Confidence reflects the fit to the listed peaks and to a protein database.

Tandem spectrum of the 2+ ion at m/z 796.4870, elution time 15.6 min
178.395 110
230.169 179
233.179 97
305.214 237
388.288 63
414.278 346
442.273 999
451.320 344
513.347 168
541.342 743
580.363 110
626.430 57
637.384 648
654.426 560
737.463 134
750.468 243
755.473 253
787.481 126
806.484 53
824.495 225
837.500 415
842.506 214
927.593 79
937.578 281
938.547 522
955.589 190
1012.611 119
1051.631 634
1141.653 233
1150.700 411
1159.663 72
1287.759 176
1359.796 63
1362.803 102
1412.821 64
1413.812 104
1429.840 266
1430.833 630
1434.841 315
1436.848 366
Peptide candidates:
* (+304.21)-HVLTSIGEK(+304.21), 0.99
Mods: a TMTpro tag on the N-terminus and a TMTpro tag on K9
Molecular formula: C59[13C]14H124N14[15N]4O20
Monoisotopic mass: 1590.9590 Da
Precursor mass error: +0.3 ppm
Backbone bonds with an ion: 8 of 8
Precursor neutral mass: 1590.959 Da
Residues the ladder does not order: none
Labelled peaks: 305.214 [whole tag], 414.278 [a1], 442.273 [b1], 451.320 [y1], 513.347 [a2], 541.342 [b2], 580.363 [y2], 626.430 [a3], 637.384 [y3], 654.426 [b3], 737.463 [b4-H2O], 750.468 [y4], 755.473 [b4], 787.481 [p-H2O²⁺], 824.495 [b5-H2O], 837.500 [y5], 842.506 [b5], 927.593 [a6], 937.578 [b6-H2O], 938.547 [y6], 955.589 [b6], 1012.611 [b7], 1051.631 [y7], 1141.653 [b8], 1150.700 [y8]

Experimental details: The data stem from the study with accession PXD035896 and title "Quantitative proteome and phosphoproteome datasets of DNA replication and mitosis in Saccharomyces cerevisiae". Sample species: Saccharomyces cerevisiae. Recorded for this sample: strain: W303; material: cells; genotype: wild type; medium: YEPD (yeast extract, peptone, glucose); method: TMT isobaric labelling. Protease for the digest: trypsin. Note that fragmentation was by HCD.